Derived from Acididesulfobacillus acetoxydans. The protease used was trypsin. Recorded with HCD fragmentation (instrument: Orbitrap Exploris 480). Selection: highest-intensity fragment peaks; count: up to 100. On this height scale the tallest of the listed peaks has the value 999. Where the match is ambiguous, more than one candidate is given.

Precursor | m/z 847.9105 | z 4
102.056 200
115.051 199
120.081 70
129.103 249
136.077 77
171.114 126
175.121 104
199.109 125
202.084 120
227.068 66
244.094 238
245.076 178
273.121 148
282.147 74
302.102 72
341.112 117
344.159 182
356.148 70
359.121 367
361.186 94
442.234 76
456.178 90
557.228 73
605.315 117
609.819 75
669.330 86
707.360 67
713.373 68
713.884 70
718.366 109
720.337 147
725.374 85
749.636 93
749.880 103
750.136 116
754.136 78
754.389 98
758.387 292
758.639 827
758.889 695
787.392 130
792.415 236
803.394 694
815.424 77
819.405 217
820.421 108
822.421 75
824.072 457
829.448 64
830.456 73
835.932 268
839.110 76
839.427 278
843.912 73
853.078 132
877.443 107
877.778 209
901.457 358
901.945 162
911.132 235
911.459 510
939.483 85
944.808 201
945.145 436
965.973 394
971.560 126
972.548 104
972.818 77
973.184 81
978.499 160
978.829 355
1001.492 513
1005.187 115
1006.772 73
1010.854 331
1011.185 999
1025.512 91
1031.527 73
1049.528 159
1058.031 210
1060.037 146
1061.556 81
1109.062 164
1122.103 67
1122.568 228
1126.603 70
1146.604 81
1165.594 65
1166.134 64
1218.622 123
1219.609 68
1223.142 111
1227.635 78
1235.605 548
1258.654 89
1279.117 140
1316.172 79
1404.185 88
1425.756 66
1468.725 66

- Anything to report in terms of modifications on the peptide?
  No, none to report.

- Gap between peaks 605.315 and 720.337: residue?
  The interval measures 115.022 and matches aspartate (D), residue mass 115.027.

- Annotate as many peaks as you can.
  1011.185 y28+++ isotope, 803.394 y14++, 911.459 y25+++ isotope, 945.145 y26+++ isotope, 359.121 b4, 978.829 y27+++ isotope, 1010.854 y28+++, 244.094 b3, 911.132 y25+++, 819.405 y7, 877.778 y24+++ isotope, 944.808 y26+++, 102.056 imm. E, 115.051 b2, 1109.062 y20++, 978.499 y27+++, 720.337 y6, 341.112 b4-H2O, 605.315 y5, 877.443 y24+++, 175.121 y1, 456.178 b5, 669.330 y11++, 1061.556 y9, 815.424 y22+++, 839.110 y23+++, 557.228 b6, 302.102 GED internal, 120.081 imm. F, 1165.594 y21++

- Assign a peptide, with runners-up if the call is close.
  GGEDPTTTDANLVAGRLDPGNFENKVDMEAVR
Confidence: 0.99

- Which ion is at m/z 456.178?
  At m/z 456.178: b5, corresponding to the first 5 residues (GGEDP), charge 1+.

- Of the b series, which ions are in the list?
  b2, b3, b4, b5 and b6.

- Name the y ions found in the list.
  y1, y5, y6, y7, y9, y11, y14, y20, y21, y22, y23, y24, y25, y26, y27 and y28.

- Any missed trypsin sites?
  2 skipped, after R16 and K25.